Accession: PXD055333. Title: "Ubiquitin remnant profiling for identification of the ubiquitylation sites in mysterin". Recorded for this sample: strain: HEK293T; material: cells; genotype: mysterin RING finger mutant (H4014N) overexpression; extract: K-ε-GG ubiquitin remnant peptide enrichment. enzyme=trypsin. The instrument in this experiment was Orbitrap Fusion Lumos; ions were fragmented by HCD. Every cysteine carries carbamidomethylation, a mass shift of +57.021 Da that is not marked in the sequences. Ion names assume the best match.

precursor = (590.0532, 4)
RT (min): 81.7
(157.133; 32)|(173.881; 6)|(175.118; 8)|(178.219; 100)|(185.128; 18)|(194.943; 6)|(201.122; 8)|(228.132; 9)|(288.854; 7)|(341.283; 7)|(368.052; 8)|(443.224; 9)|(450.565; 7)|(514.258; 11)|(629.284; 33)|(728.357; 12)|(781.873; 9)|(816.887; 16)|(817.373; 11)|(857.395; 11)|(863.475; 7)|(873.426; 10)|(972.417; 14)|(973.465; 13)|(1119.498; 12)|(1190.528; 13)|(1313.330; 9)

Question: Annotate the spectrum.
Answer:
157.133 → a2
175.118 → y1
185.128 → b2
201.122 → internal SL
228.132 → internal VQ
443.224 → internal AK(gg)E
514.258 → y4
629.284 → y5
728.357 → y6
816.887 → y13^2
857.395 → y7
873.426 → y14^2
972.417 → y8
973.465 → y16^2
1119.498 → y9
1190.528 → y10

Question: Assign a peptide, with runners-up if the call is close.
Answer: ALVQSLLAK(gg)EAFDEVDMAHR (prob. 99%)